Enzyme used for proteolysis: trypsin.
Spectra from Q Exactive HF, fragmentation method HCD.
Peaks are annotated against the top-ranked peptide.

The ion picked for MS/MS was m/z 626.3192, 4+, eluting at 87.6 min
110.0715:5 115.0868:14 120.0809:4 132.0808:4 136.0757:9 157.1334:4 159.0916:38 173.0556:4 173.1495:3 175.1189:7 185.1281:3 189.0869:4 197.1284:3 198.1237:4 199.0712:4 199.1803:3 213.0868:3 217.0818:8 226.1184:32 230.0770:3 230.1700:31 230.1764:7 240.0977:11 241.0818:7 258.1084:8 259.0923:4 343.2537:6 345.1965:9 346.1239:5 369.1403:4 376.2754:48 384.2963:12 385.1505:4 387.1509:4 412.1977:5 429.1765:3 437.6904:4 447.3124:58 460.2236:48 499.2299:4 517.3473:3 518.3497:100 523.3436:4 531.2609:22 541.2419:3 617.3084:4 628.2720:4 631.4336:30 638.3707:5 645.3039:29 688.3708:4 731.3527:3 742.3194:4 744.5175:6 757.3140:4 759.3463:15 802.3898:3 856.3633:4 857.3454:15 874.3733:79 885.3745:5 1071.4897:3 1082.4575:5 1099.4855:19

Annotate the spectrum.
376.28 y(1) +K[+229.1629], 447.31 y(2) +A, 518.35 y(3) +A, 631.43 y(4) +I, 744.52 y(5) +L, 345.20 b(1) +[+229.1629]-D, 460.22 b(2) +D, 531.26 b(3) +A, 645.30 b(4) +N, 759.35 b(5) +N, 874.37 b(6) +D, 1099.49 b(8) +PQ, 628.27 b(4)-NH3, 742.32 b(5)-NH3, 856.36 b(6)-H2O, 857.35 b(6)-NH3, 1082.46 b(8)-NH3, 617.31 a(4), 731.35 a(5), 1071.49 a(8), 157.13 internal IA-CO, 185.13 internal IA, 189.09 internal SE-CO, 198.12 internal PQ-CO, 199.07 internal SE-H2O, 213.09 internal DP, 217.08 internal SE, 226.12 internal PQ, 230.08 internal ND, 240.10 internal EQ-H2O, 241.08 internal EE-H2O, 258.11 internal EQ, 259.09 internal EE, 346.12 internal SEE, 369.14 internal EEQ-H2O, 387.15 internal EEQ, 412.20 internal PQW, 499.23 internal PQWS, 757.31 internal PQWSEE, 159.09 imm. W, 230.17 cleaved tag

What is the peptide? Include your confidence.
1) [+229.1629]-DDANNDPQWSEEQLIAAK[+229.1629]: 0.99

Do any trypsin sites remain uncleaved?
There are none.

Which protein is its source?
Bifunctional phosphoribosylaminoimidazole carboxylase/phosphoribosylaminoimidazole succinocarboxamide synthetase (PAICS, P22234), residues 132 to 149.

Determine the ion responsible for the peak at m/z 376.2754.
The ion y(1) accounts for m/z 376.2754: the last residue (K), charge 1+.

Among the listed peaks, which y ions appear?
y1, y2, y3, y4 and y5.